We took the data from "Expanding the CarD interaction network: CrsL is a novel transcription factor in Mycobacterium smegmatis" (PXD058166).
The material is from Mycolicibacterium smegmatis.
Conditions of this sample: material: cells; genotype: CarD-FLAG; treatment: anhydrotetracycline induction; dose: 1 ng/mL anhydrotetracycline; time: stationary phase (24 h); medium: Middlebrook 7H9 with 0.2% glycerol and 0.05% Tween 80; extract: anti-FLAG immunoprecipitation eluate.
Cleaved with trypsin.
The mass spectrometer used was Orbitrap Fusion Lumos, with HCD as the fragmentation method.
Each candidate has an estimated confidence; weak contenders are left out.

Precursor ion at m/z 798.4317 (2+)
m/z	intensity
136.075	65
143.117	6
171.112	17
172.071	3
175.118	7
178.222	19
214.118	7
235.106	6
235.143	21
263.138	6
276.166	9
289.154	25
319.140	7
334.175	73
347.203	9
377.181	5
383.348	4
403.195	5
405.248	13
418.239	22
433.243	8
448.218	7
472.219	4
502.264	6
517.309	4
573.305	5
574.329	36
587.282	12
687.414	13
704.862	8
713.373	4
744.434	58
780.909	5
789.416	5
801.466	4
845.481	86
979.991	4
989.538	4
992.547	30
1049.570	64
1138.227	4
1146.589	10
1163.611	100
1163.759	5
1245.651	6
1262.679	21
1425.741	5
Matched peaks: y1 +R at 175.118, y2 +T at 276.166, y3 +A at 347.203, y4 +A at 418.239, y5 +V at 517.309, y6 +G at 574.329, y7 +L at 687.414, y8 +G at 744.434, y9 +T at 845.481, y10 +F at 992.547, y11 +G at 1049.570, y12 +N at 1163.611, y13 +V at 1262.679, y14 +Y at 1425.741, y14++ at 713.373, b2 +VA at 171.112, b3 +Y at 334.175, b4 +V at 433.243, y12-NH3 at 1146.589, y12-H2O++ at 573.305, y13-NH3 at 1245.651, y14-NH3++ at 704.862, b6-NH3 at 587.282, a2 at 143.117, a4 at 405.248, prec-H2O++ at 789.416, int(NG) at 172.071, int(VN) at 214.118, int(AY) at 235.106, int(YV-CO) at 235.143, int(YV) at 263.138, int(NGF) at 319.140, int(YVN) at 377.181, int(AYVN) at 448.218, immonium Y at 136.075
Possible sequences:
1. VAYVNGFTGLGVAATR: confident, 99%
Modifications: none; Monoisotopic mass: 1594.8467 Da; Explained intensity: 90%; Backbone bonds with an ion: 14 of 15; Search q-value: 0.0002; Measured neutral mass: 1594.849 Da